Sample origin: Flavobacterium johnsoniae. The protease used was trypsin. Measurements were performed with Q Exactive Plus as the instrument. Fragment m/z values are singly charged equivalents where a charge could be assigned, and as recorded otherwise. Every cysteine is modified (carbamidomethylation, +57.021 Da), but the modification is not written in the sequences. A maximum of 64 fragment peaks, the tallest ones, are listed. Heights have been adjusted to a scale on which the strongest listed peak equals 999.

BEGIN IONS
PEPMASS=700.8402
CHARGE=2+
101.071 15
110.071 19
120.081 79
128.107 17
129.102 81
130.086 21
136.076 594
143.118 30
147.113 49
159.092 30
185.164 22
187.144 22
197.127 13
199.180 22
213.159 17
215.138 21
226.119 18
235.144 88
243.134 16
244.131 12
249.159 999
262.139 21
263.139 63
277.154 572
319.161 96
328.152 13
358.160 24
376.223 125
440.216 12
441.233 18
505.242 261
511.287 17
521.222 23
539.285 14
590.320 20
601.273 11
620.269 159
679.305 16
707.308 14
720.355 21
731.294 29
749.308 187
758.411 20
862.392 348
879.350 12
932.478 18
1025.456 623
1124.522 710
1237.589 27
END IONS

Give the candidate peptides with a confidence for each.
YIVYLEDWGDK, confident, 99%

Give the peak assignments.
129.102 y1-H2O | 130.086 y1-NH3 | 136.076 imm(Y) | 147.113 y1 | 159.092 imm(W) | 185.164 IV-CO internal | 213.159 IV internal | 215.138 LE-CO internal | 235.144 VY-CO internal | 243.134 LE internal | 244.131 y2-H2O | 249.159 a2 | 262.139 y2 | 263.139 VY internal | 277.154 b2 | 319.161 y3 | 358.160 LED internal | 376.223 b3 | 505.242 y4 | 511.287 a4 | 521.222 YLED internal | 539.285 b4 | 620.269 y5 | 731.294 y6-H2O | 749.308 y6 | 862.392 y7 | 1025.456 y8 | 1124.522 y9

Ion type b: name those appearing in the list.
b2, b3 and b4.

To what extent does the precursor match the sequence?
Calc. m/z 700.8403, error -0.1 ppm.

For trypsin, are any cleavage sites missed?
Missed cleavages: none.